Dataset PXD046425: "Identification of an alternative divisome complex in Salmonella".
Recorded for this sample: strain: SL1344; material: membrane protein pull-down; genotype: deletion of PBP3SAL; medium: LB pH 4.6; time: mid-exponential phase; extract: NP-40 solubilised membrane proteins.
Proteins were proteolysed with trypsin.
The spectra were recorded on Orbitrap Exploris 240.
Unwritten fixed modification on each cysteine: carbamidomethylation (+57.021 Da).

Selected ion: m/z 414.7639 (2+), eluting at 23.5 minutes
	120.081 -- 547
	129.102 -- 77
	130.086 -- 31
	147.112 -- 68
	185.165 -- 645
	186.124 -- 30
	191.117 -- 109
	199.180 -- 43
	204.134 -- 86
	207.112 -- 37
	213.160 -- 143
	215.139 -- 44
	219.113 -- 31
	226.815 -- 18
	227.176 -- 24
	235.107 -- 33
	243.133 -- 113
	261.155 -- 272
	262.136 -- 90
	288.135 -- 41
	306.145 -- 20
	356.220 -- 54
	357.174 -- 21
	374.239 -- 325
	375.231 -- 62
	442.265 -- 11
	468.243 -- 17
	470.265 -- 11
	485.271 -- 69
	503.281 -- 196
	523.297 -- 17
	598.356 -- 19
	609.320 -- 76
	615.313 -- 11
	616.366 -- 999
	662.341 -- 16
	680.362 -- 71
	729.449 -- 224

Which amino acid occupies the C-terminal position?
It is lysine (K).

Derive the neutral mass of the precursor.
The neutral mass is 827.513 Da, from (m/z − 1.00728) × 2.

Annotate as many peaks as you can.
[(147.112, "y1"), (374.239, "y3"), (503.281, "y4"), (616.366, "y5"), (729.449, "y6"), (213.160, "b2"), (129.102, "y1-H2O"), (130.086, "y1-NH3"), (485.271, "y4-H2O"), (598.356, "y5-H2O"), (356.220, "y6-H2O++"), (185.165, "a2"), (199.180, "internal LL-CO"), (215.139, "internal LE-CO"), (227.176, "internal LL"), (243.133, "internal LE"), (357.174, "internal LEN")]

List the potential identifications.
VLLENIK
Certainty: near certain, 98%
Close rivals: n/a

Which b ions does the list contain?
b2.

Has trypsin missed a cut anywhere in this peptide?
There are none.

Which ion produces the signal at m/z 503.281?
The peak at m/z 503.281 comes from y4, that is, the last 4 residues (ENIK), charge 1+.

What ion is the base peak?
The annotation at m/z 616.366 is y5, which stands for the last 5 residues (LENIK), charge 1+.